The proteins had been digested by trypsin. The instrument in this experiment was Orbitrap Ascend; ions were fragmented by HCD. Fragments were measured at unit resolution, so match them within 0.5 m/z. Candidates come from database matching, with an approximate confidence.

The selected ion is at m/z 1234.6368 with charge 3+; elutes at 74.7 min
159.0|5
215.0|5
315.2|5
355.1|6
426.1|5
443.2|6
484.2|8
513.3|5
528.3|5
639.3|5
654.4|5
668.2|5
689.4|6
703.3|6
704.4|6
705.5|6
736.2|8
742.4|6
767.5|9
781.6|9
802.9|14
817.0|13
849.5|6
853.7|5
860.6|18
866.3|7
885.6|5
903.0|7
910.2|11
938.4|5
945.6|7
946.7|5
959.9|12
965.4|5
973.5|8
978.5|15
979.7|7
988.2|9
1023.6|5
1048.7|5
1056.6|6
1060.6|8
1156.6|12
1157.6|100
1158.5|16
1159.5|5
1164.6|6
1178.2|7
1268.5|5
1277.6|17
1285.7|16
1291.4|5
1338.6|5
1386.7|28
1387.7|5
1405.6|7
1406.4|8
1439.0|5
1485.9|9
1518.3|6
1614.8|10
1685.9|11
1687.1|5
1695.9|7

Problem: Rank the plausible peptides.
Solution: LIHEQDLEWLQQADVVVAEVTQPSLGVGYELGR[Label:13C(6)15N(4)] [confident, 99%]

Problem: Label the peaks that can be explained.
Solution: 159.0 -> W immonium, 355.1 -> y_3, 484.2 -> y_4, 639.3 -> b_10++, 703.3 -> b_11++, 704.4 -> y_6, 736.2 -> b_6, 767.5 -> b_12++, 802.9 -> b_13++, 849.5 -> b_7, 860.6 -> b_14++, 910.2 -> b_15++, 959.9 -> b_16++, 973.5 -> y_9, 978.5 -> b_8, 979.7 -> b_8 isotope, 1060.6 -> y_10, 1157.6 -> y_11, 1164.6 -> b_9, 1277.6 -> b_10, 1285.7 -> y_12, 1386.7 -> y_13, 1405.6 -> b_11, 1406.4 -> b_11 isotope, 1485.9 -> y_14, 1614.8 -> y_15, 1685.9 -> y_16

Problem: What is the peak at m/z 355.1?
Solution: You are looking at y_3 at m/z 355.1, which corresponds to the last 3 residues (LGR), charge 1+.

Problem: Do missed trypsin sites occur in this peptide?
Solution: The peptide contains none.